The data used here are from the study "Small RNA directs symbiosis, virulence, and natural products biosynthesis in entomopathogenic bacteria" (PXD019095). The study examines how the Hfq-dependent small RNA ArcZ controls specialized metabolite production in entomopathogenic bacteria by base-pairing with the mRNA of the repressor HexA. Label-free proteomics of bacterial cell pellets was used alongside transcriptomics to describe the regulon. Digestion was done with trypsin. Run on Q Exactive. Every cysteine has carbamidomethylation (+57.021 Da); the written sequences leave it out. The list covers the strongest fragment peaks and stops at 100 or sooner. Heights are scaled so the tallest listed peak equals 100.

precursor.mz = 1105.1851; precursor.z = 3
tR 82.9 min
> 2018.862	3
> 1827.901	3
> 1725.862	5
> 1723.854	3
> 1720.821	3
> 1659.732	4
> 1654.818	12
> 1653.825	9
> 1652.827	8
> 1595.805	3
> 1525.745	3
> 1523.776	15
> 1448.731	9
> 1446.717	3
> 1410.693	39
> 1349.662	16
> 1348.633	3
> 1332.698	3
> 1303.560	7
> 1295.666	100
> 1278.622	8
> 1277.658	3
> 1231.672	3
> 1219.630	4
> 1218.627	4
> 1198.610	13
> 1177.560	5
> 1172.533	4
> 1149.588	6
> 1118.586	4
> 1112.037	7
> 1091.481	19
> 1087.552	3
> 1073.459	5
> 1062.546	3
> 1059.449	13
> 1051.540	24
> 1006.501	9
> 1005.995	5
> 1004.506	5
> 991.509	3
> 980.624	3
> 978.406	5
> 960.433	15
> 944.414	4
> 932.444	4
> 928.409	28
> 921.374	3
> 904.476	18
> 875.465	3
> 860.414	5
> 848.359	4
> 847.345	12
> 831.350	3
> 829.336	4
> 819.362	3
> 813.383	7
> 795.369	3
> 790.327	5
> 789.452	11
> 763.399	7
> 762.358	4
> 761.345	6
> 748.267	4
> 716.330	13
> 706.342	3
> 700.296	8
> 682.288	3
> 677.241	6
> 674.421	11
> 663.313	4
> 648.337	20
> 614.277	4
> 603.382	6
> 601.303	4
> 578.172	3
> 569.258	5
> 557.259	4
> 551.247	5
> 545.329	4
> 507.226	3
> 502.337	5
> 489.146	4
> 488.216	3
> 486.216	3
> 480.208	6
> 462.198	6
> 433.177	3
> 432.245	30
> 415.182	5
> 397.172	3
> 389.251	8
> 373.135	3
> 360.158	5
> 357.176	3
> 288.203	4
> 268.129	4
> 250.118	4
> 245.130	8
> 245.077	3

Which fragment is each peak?
288.203 -> y2 +LR, 389.251 -> y3 +T, 502.337 -> y4 +L, 603.382 -> y5 +T, 674.421 -> y6 +A, 789.452 -> y7 +D, 904.476 -> y8 +D, 1051.540 -> y9 +F, 1198.610 -> y10 +F, 1295.666 -> y11 +P, 648.337 -> y11^2+, 1410.693 -> y12 +D, 1523.776 -> y13 +L, 1654.818 -> y14 +M, 1725.862 -> y15 +A, 1005.995 -> y18^2+ +PST, 1112.037 -> y20^2+ +PD, 1177.560 -> y21^2+ +M, 415.182 -> b4, 847.345 -> b8, 960.433 -> b9 +L, 1091.481 -> b10 +M, 1303.560 -> b12 +PD, 1659.732 -> b16, 2018.862 -> b19 +MLD, 1277.658 -> y11-H2O, 1278.622 -> y11-NH3, 268.129 -> b3-H2O, 397.172 -> b4-H2O, 829.336 -> b8-H2O, 1073.459 -> b10-H2O, 819.362 -> a8, 932.444 -> a9, 245.077 -> N(deam)E internal, 245.130 -> LM internal, 357.176 -> PSTA internal, 360.158 -> MLD internal, 433.177 -> SDMV internal, 488.216 -> PSTAM internal, 507.226 -> DPFF internal, 569.258 -> PDPSTA internal, 601.303 -> PSTAML internal, 848.359 -> b8 13C, 1006.501 -> y18^2+ 13C

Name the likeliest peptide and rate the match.
1) GIN(deam)ESDMVLMPDPSTAMLDPFFDDATLTLR (prob. 95%)

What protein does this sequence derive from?
Glutamine synthetase (GPY51_07720, A0A6L9JLZ0), residues 60 to 89; the same sequence is also encoded elsewhere (other genes: 1).

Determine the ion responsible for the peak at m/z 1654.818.
m/z 1654.818 is due to y14, that is, the last 14 residues (MLDPFFDDATLTLR), charge 1+.